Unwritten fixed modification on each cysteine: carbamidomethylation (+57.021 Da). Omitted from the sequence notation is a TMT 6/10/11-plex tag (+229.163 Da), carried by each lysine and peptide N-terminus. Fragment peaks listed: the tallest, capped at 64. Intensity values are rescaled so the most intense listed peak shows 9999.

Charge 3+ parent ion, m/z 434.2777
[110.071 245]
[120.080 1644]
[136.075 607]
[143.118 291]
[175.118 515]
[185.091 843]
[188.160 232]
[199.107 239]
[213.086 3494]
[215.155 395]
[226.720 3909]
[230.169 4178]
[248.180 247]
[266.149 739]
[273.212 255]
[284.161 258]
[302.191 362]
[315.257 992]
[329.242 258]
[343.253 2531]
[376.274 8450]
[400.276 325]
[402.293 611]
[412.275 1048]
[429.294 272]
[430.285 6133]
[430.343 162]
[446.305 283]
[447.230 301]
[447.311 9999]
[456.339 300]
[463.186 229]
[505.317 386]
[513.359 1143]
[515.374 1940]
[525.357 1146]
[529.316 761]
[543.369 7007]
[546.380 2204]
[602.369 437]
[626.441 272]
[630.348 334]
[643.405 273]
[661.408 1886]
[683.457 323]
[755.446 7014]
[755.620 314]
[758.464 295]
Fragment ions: 376.27 y1 +K | 447.31 y2 +A | 546.38 y3 +V | 661.41 y4 +D | 758.46 y5 +P | 343.25 b1 +I | 430.29 b2 +S | 543.37 b3 +L | 755.45 b5 +PD | 429.29 y2-18 | 643.41 y4-18 | 412.28 b2-18 | 525.36 b3-18 | 315.26 a1 | 402.29 a2 | 515.37 a3 | 185.09 internal-PD-28 | 213.09 internal-PD | 230.17 tag ion
Leading candidate: ISLPDVAK, high
PTMs: only the fixed ones
Molecular formula: C54[13C]8H107N11[15N]2O16
Intensity explained: 79%
Neutral mass: 1299.811 Da
Stretches of unproven order: none

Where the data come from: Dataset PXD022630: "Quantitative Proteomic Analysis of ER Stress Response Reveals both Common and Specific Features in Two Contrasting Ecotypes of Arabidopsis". Sample: Arabidopsis thaliana. Sample details: material: whole seedlings. Protease: trypsin. The spectra come from Q Exactive, and fragmentation was by HCD.